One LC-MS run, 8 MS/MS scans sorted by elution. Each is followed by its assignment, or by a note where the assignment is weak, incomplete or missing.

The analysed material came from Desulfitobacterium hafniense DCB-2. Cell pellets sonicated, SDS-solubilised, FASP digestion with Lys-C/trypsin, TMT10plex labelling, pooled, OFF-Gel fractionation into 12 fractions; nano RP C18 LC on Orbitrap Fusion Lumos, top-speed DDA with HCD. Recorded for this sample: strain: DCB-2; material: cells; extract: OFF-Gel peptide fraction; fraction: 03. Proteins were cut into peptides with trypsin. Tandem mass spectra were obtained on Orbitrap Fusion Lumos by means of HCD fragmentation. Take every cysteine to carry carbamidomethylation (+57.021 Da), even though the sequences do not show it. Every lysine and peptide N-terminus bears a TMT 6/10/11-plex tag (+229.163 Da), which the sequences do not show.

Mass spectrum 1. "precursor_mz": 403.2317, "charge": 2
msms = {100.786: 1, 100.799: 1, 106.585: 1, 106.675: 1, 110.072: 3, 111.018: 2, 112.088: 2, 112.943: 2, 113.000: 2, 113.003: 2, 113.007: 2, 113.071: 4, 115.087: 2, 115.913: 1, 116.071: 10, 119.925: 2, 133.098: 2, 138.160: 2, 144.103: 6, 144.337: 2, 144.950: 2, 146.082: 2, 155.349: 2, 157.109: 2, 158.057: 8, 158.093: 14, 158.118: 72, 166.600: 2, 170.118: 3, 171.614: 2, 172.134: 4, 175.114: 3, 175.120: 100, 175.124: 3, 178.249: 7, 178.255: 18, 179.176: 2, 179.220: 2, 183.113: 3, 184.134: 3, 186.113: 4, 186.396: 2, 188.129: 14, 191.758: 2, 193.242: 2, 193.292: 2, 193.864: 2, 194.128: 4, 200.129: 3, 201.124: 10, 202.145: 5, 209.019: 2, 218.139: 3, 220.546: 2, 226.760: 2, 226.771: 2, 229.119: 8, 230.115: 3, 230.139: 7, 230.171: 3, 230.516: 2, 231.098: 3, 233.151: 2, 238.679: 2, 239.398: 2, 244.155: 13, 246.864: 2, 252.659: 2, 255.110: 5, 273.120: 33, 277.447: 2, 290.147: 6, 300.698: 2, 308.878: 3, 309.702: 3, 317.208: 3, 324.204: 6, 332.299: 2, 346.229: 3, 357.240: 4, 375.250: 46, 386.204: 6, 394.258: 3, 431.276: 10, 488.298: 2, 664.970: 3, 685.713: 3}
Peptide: unknown

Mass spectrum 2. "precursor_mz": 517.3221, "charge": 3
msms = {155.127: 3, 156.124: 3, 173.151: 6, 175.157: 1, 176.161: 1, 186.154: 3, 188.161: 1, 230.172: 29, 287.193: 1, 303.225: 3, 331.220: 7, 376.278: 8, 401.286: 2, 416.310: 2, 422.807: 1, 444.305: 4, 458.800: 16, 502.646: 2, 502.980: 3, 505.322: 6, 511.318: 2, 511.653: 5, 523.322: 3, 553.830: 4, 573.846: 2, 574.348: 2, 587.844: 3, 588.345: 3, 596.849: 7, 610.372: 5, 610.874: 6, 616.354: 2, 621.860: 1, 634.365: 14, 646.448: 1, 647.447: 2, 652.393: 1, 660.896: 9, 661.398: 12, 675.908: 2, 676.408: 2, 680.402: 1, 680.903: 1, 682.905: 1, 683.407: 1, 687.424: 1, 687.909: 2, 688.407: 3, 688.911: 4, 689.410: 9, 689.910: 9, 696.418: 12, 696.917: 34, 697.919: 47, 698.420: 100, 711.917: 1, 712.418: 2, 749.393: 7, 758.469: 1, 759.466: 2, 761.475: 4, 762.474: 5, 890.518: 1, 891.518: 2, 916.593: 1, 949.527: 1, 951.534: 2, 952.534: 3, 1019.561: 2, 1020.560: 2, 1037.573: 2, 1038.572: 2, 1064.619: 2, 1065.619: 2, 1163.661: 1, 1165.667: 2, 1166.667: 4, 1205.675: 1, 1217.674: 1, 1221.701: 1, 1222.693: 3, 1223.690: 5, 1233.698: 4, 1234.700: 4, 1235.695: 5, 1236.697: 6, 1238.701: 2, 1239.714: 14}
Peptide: TLEDKEK (0.30)
Ion assignments:
230.17 whole tag
376.28 y1
331.22 b1
505.32 y2
610.87 y6^2 13C
610.37 y6^2
444.31 b2
553.83 y5^2
588.35 b6^2 13C
523.32 b5^2
587.84 b6^2
303.23 a1
511.32 precursor-H2O^3
416.31 a2

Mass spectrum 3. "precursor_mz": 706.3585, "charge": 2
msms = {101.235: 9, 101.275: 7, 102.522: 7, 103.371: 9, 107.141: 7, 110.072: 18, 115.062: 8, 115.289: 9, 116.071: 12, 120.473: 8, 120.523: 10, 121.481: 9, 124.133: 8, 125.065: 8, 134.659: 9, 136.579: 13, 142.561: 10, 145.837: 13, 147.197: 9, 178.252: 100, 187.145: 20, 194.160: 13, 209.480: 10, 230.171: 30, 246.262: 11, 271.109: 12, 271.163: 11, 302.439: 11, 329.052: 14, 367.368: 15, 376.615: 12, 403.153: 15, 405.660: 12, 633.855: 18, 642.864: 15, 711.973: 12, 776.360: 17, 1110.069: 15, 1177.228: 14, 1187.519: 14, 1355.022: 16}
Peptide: unknown

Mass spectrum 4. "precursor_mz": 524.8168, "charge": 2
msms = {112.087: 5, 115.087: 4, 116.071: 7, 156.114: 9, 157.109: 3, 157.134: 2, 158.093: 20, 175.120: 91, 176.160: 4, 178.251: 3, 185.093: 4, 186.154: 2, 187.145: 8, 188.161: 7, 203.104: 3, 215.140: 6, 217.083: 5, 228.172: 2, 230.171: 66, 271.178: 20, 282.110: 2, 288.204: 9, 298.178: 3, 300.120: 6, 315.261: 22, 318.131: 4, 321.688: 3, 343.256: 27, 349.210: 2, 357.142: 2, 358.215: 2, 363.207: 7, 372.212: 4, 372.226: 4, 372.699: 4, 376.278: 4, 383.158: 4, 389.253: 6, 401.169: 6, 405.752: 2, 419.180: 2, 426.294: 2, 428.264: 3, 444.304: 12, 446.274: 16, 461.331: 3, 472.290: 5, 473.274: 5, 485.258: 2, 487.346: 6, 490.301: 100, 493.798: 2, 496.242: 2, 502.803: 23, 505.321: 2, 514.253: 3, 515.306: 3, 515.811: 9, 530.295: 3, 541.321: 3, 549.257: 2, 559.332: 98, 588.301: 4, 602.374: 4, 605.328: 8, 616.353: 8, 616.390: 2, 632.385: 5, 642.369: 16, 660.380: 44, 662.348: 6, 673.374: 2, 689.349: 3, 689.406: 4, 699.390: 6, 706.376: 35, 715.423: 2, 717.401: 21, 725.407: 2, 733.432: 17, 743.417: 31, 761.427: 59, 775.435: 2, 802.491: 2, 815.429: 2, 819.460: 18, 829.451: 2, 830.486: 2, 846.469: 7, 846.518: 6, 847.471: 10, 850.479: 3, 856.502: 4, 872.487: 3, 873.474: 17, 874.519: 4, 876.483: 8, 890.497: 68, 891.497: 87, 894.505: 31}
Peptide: ITDTTLR (0.90)
Ion assignments:
490.30 y4
559.33 b3
175.12 y1
230.17 whole tag
761.43 b5
660.38 b4
706.38 y6
743.42 b5-H2O
343.26 b1
315.26 a1
158.09 y1-NH3
271.18 y2-NH3
733.43 a5
642.37 b4-H2O
444.30 b2
515.81 precursor-H2O^2
288.20 y2
605.33 y5
187.15 int TL-CO
846.52 a6
300.12 int TDT-H2O
215.14 int TL
389.25 y3
632.39 a4
112.09 imm. R-NH3
217.08 int TD
473.27 y4-NH3
472.29 y4-H2O
874.52 b6
588.30 y5-NH3
856.50 b6-H2O
372.23 y3-NH3
318.13 int TDT
185.09 int TT-H2O
541.32 b3-H2O
203.10 int TT
157.11 y1-H2O
689.35 y6-NH3
426.29 b2-H2O
419.18 int TDTT

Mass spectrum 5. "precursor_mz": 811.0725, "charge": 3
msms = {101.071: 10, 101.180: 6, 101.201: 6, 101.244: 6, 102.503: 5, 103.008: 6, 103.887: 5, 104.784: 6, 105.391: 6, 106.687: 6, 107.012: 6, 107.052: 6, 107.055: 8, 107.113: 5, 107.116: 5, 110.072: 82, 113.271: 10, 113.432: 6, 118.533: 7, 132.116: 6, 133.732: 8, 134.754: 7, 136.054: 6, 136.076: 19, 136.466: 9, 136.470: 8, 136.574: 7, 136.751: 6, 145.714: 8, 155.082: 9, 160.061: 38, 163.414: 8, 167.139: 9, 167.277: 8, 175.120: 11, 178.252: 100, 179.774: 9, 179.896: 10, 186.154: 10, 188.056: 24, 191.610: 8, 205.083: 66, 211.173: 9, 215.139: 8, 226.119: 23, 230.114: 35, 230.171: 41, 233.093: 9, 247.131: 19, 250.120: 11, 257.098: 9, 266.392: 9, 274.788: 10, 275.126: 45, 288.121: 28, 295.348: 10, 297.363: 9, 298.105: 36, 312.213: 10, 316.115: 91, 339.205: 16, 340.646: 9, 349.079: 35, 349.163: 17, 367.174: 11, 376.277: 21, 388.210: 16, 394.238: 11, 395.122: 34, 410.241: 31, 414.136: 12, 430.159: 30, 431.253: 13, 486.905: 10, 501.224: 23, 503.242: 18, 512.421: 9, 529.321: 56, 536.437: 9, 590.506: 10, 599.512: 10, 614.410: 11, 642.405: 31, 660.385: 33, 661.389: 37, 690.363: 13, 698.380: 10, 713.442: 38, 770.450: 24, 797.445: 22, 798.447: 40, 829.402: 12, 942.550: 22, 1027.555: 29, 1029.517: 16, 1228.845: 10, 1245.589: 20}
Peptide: no confident match

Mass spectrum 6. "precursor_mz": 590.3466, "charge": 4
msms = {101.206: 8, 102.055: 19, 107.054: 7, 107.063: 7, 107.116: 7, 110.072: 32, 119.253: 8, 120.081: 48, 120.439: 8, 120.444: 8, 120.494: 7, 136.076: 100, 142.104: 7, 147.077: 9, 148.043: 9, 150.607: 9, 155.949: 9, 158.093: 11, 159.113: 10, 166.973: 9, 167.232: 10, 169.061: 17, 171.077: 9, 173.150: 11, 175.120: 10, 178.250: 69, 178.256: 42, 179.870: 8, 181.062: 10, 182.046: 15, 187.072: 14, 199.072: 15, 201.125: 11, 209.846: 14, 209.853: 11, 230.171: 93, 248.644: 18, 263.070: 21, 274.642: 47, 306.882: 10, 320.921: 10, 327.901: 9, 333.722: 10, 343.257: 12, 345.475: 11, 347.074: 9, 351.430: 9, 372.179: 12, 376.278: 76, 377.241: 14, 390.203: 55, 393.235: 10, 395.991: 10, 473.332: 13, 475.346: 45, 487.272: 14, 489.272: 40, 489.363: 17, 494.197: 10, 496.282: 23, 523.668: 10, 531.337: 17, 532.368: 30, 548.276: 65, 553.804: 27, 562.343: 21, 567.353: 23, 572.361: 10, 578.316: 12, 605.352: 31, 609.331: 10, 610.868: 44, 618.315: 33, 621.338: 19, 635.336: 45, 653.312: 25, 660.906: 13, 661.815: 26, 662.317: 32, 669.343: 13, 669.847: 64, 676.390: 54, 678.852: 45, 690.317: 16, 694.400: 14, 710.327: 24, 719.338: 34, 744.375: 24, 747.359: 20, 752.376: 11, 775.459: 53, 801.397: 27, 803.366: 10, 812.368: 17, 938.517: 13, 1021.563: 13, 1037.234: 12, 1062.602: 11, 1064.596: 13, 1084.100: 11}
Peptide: FVEAVYTVSVKDGEK (0.98)
Ion assignments:
136.08 imm. Y
230.17 whole tag
376.28 y1
676.39 b4
775.46 b5
120.08 imm. F
610.87 y7^2
605.35 b3
567.35 y6^2
562.34 y3
102.06 imm. E
377.24 b1
938.52 b6
1021.56 b7-H2O
572.36 int VKD

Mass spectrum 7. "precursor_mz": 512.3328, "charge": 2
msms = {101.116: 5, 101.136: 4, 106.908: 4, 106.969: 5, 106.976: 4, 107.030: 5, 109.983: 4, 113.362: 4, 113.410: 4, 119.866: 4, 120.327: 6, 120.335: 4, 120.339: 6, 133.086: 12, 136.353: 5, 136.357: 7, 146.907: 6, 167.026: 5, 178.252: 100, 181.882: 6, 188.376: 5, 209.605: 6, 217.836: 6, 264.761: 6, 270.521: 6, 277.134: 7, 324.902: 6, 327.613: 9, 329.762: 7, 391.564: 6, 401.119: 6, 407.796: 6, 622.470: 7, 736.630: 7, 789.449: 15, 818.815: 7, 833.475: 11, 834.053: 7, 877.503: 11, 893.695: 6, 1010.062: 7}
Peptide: no reliable match

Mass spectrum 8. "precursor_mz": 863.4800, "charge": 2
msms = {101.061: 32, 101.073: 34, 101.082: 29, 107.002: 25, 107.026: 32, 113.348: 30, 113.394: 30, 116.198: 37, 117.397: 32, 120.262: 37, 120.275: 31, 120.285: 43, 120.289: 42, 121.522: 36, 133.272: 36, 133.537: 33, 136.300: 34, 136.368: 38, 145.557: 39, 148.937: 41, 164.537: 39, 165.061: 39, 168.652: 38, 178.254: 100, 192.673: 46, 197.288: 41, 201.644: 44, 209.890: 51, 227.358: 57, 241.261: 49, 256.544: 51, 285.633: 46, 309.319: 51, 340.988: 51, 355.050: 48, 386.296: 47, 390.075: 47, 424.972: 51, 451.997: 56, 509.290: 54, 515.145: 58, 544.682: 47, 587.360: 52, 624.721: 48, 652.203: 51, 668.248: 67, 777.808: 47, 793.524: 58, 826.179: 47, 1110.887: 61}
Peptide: no peptide assigned